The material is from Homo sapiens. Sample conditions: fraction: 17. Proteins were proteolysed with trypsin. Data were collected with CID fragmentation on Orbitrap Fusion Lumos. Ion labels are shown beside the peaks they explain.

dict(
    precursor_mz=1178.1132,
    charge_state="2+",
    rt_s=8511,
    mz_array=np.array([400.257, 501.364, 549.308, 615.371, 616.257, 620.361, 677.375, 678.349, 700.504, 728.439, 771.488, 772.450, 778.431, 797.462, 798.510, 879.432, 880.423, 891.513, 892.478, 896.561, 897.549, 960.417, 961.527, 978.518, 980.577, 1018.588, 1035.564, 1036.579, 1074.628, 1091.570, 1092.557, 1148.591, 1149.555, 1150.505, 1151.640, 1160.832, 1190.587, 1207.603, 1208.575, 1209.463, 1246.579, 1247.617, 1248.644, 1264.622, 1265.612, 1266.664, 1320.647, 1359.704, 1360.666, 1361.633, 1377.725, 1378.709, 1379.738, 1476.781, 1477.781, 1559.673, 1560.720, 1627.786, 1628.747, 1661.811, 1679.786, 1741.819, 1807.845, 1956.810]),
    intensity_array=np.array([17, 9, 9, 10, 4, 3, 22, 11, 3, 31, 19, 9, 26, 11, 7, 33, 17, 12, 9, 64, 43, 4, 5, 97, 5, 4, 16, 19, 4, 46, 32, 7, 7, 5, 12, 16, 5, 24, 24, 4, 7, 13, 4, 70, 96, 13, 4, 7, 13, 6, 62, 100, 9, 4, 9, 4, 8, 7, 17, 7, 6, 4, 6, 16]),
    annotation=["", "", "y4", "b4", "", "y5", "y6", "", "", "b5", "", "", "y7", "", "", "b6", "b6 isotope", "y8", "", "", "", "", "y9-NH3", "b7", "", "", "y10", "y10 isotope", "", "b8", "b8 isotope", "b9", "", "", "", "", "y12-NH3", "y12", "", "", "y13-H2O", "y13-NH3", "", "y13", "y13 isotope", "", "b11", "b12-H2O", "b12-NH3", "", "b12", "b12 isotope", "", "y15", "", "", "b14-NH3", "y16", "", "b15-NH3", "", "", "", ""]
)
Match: (+229.16)-GITNLC(+47.98)VIGGDGSLTGANLFR
P(correct): 0.75
Runners-up: (+229.16)-GITNLC(+47.98)VIGGDGSLTGANIFR [0.15]
Mass alone cannot separate the I and L versions.
Observed mass: 2354.212 Da